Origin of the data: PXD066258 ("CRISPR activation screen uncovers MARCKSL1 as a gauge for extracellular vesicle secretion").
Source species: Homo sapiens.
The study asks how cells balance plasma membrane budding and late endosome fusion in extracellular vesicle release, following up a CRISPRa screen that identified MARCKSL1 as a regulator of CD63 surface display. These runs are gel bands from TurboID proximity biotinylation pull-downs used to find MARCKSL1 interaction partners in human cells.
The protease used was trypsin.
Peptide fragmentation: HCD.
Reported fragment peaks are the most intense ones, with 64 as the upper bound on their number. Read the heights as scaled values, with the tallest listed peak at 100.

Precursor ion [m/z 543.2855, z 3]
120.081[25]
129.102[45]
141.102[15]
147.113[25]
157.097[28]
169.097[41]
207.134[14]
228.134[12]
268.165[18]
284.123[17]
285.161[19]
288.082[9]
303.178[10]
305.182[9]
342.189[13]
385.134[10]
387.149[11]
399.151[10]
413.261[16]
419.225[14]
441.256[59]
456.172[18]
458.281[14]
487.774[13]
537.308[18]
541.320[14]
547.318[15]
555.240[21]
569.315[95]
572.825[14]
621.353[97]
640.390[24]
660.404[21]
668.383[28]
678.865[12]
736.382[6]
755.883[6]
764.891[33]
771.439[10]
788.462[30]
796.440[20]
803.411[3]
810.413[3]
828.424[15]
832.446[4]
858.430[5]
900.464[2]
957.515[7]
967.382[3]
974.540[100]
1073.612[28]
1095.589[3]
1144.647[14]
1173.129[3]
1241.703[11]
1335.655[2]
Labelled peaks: 147.11 = y1 +K; 305.18 = y3 +SA; 419.23 = y4 +N; 547.32 = y5 +K; 660.40 = y6 +L; 788.46 = y7 +Q; 974.54 = y8 +W; 487.77 = y8^2+; 1073.61 = y9 +V; 537.31 = y9^2+; 1144.65 = y10 +A; 572.83 = y10^2+; 1241.70 = y11 +P; 621.35 = y11^2+; 678.87 = y12^2+ +D; 736.38 = y13^2+ +D; 764.89 = y14^2+ +G; 157.10 = b2 +VG; 387.15 = b4 +DD; 555.24 = b6 +PA; 771.44 = y7-17; 957.52 = y8-17; 755.88 = y14-18^2+; 129.10 = a2; 141.10 = int PA-28; 169.10 = int PA; 268.17 = int PAV; 284.12 = int DPA; 288.08 = int GDD; 385.13 = int GDDP; 399.15 = int DDPA
Plausible peptides: {"VGDDPAVWQLKNSAK": "99%"}
Monoisotopic mass: 1626.8366 Da; Mass error: -1.2 ppm; Matched intensity: 63%; Source protein: Talin-1 (TLN1, Q9Y490); Residues: 2105-2119; Species: Homo sapiens; Neutral mass: 1626.835 Da; Order not fixed by the main ion series: S13-A14